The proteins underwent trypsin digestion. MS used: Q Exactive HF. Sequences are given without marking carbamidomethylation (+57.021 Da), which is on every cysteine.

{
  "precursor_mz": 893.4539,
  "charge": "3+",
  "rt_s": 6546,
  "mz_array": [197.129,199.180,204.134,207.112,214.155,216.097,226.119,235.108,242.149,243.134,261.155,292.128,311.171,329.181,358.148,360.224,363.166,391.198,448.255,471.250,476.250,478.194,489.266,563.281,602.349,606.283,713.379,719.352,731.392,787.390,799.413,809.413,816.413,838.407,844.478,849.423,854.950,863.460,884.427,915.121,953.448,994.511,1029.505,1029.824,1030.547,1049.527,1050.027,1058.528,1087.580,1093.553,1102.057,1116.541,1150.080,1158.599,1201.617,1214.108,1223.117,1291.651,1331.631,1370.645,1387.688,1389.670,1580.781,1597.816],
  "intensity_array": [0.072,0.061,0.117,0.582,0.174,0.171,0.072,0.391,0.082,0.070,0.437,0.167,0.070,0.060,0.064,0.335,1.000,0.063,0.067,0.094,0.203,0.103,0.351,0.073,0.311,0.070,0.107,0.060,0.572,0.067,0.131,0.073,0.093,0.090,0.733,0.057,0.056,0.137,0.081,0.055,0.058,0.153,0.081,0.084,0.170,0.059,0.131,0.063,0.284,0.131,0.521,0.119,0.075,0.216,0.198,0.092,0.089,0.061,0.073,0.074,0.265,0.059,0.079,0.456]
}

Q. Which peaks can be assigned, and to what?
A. 204.134 = y2; 207.112 = a2; 214.155 = QI-28 internal; 216.097 = SQ internal; 235.108 = b2; 242.149 = QI internal; 243.134 = IE internal; 261.155 = y3; 292.128 = YQ internal; 311.171 = QIS-18 internal; 329.181 = QIS internal; 358.148 = NGW internal; 360.224 = y4; 363.166 = b3; 391.198 = FDK internal; 448.255 = a4; 471.250 = y5-18; 476.250 = b4; 478.194 = SQFD internal; 489.266 = y5; 563.281 = b5; 602.349 = y6; 713.379 = y7-18; 731.392 = y7; 787.390 = b14-18^2+; 799.413 = y15^2+; 838.407 = b7; 844.478 = y8; 854.950 = y16-17^2+; 863.460 = y16^2+; 994.511 = y18^2+; 1030.547 = y9; 1049.527 = y19-18^2+; 1050.027 = y19-17^2+; 1058.528 = y19^2+; 1087.580 = y10; 1102.057 = y20^2+; 1150.080 = y21-17^2+; 1158.599 = y21^2+; 1201.617 = y11; 1214.108 = y22-17^2+; 1370.645 = y13-17; 1387.688 = y13; 1580.781 = y15-17; 1597.816 = y15

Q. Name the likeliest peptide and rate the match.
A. AYQISQFDKPIGENGWIEIEVGGK, probability 0.99

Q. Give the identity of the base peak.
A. m/z 363.166 is b3: the first 3 residues (AYQ), charge 1+.

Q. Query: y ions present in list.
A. y2, y3, y4, y5, y6, y7, y8, y9, y10, y11, y13, y15, y16, y18, y19, y20 and y21.

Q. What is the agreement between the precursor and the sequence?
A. The theoretical value, m/z 893.4535, yields a relative error of +0.4 ppm.

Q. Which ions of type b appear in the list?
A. b2, b3, b4, b5 and b7.